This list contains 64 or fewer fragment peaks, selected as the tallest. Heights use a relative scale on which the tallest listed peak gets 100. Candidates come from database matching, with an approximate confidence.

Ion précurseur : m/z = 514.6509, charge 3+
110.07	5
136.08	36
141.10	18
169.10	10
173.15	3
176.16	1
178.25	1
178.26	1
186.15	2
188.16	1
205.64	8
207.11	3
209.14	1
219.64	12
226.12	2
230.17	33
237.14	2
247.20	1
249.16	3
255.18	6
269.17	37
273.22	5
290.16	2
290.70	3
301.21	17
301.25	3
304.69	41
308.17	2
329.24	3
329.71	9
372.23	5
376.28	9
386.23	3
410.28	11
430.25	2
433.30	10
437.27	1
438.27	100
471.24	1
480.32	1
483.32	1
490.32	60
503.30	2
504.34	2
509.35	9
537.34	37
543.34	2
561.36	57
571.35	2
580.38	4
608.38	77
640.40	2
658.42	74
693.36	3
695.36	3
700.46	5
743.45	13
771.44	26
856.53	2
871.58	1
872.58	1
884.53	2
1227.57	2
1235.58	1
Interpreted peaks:
- 376.28: y1+
- 433.30: y2+
- 490.32: y3+
- 561.36: y4+
- 658.42: y5+
- 329.71: y5++
- 301.21: b1+
- 438.27: b2+
- 219.64: b2++
- 537.34: b3+
- 269.17: b3++
- 608.38: b4+
- 304.69: b4++
- 771.44: b5+
- 386.23: b5++
- 884.53: b6+
- 273.22: a1+
- 410.28: a2+
- 509.35: a3+
- 580.38: a4+
- 743.45: a5+
- 856.53: a6+
- 141.10: int(PA-CO)
- 169.10: int(PA)
- 209.14: int(HV-CO)
- 226.12: int(PAG)
- 237.14: int(HV)
- 308.17: int(HVA)
- 471.24: int(HVAY)
- 110.07: H immonium
- 136.08: Y immonium
- 230.17: intact tag
Top candidate: (+229.16)-AHVAYIPAGGK(+229.16)
Reliability: 99%
Chemical formula: C66[13C]8H118N16[15N]2O17
Theoretical neutral mass: 1540.9131 Da
Mass error: +11.5 ppm
Matched intensity: 90%
Bond coverage: 10 of 10
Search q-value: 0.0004
Protein: GTP cyclohydrolase 1 (folE, B8FUX4)
Position in protein: 89-99
Protein's organism: Desulfitobacterium hafniense
Precursor neutral mass: 1540.931 Da

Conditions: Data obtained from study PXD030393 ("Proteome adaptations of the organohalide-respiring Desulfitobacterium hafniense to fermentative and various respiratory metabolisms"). Source organism: Desulfitobacterium hafniense DCB-2. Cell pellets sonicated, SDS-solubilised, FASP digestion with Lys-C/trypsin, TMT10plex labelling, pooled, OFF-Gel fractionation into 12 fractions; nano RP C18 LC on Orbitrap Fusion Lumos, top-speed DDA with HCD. Experimental condition: strain: DCB-2; material: cells; extract: OFF-Gel peptide fraction; fraction: 12. Peptides were generated by digestion with trypsin. MS/MS on Orbitrap Fusion Lumos, fragmentation by HCD.